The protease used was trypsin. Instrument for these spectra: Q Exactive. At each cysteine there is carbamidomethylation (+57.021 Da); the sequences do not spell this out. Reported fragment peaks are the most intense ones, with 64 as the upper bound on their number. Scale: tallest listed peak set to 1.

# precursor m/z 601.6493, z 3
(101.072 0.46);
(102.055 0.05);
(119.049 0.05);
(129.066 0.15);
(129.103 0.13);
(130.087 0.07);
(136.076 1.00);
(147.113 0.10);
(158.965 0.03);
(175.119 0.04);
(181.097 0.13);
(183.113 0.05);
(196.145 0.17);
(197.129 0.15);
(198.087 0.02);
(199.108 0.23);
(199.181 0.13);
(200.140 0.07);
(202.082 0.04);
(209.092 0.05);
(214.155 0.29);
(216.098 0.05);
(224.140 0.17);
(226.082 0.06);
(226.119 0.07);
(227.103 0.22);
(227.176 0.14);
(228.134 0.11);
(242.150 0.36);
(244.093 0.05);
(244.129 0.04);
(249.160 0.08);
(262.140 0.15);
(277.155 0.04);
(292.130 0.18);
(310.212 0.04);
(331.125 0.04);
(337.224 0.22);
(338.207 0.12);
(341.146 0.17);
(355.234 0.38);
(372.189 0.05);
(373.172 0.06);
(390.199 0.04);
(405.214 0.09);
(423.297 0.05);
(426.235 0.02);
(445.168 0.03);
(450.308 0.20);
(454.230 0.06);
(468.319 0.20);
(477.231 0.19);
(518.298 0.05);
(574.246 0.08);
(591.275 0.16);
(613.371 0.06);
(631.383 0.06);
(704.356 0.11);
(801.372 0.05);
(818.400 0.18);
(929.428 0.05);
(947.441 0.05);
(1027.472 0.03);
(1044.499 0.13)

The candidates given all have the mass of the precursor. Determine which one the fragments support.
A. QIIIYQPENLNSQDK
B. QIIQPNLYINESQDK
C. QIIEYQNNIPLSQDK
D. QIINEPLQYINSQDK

Candidate A: QIIIYQPENLNSQDK. The matched b and y ions number 13 for A, 6 for B, 6 for C and 8 for D.

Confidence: very high, 99%
Ion assignments:
a1	101.07
Imm-E	102.06
y1-H2O	129.10
y1-NH3	130.09
Imm-Y	136.08
y1	147.11
int. SQ-H2O	198.09
int. PE-CO	199.11
int. II-CO	199.18
int. NL-CO	200.14
int. NS	202.08
int. PE-H2O	209.09
a2	214.16
int. SQ	216.10
b2-H2O	224.14
int. EN-H2O	226.08
int. QP	226.12
int. PE	227.10
int. II	227.18
int. NL	228.13
b2	242.15
int. EN	244.09
y2-H2O	244.13
int. IY-CO	249.16
y2	262.14
int. IY	277.16
int. YQ	292.13
int. SQD	331.13
b3-H2O	337.22
b3-NH3	338.21
int. PEN	341.15
b3	355.23
y3-H2O	372.19
y3-NH3	373.17
y3	390.20
int. IYQ	405.21
int. NSQD	445.17
b4-H2O	450.31
int. PENL	454.23
b4	468.32
y4	477.23
int. IIYQ	518.30
y5-NH3	574.25
y5	591.28
b5-H2O	613.37
b5	631.38
y6	704.36
y7-NH3	801.37
y7	818.40
y8-H2O	929.43
y8	947.44
y9-NH3	1027.47
y9	1044.50